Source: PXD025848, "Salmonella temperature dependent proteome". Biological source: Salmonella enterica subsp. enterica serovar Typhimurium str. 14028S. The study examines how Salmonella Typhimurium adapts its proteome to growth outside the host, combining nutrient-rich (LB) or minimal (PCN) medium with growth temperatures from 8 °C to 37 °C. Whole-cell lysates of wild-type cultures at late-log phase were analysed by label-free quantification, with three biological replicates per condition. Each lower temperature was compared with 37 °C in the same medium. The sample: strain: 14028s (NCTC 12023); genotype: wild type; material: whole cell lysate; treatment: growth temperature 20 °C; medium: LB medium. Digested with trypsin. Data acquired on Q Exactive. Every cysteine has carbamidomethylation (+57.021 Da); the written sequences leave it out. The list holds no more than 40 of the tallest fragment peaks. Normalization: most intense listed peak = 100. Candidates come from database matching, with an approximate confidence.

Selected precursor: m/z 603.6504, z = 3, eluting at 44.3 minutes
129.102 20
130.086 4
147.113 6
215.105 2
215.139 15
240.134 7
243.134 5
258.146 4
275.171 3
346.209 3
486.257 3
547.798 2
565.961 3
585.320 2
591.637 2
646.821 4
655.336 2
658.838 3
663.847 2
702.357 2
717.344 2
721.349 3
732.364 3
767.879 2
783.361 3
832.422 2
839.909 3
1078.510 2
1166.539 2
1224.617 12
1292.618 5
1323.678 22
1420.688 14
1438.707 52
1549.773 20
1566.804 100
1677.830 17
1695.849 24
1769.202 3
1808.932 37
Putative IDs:
1. LEKDVMSQRQTFAQK | high, 99%
Elemental formula: C77H129N23O25S; Monoisotopic mass: 1807.9251 Da; Precursor error: +2.4 ppm; Measured neutral mass: 1807.929 Da
Peak labels:
1566.804  y13
1438.707  y12
1808.932  p
1695.849  y14
1323.678  y11
129.102  y1-H2O
1549.773  y13-NH3
1677.830  y14-H2O
215.139  a2
1420.688  y12-H2O
1224.617  y10
147.113  y1
243.134  b2
130.086  y1-NH3
258.146  y2-NH3
275.171  y2
732.364  b12++
658.838  b11++
839.909  y14-NH3++
346.209  y3
486.257  b4
767.879  b13++
585.320  b5